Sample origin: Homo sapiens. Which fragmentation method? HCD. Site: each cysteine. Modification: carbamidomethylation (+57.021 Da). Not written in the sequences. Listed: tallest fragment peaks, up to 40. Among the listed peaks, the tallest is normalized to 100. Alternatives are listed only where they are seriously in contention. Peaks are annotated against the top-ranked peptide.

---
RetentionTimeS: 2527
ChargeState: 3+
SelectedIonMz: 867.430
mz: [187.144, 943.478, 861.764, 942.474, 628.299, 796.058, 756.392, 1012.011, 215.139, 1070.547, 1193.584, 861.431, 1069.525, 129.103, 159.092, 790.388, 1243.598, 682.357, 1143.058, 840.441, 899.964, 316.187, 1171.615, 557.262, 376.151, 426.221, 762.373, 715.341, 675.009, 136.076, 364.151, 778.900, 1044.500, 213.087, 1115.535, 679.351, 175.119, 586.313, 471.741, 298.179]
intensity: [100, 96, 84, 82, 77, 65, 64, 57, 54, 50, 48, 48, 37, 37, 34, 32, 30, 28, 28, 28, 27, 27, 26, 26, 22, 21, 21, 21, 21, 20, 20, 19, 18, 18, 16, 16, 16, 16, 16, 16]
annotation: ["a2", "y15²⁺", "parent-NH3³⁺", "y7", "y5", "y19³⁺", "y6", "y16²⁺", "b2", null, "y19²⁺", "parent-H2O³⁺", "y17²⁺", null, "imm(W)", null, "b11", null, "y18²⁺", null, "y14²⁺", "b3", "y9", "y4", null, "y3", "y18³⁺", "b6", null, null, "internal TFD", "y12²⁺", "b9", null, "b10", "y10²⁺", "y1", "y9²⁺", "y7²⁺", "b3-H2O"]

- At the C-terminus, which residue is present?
  Residue: arginine (R).

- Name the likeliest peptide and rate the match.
  TLTFDHSLEAQWTKWKAMHNR [confident, 99%]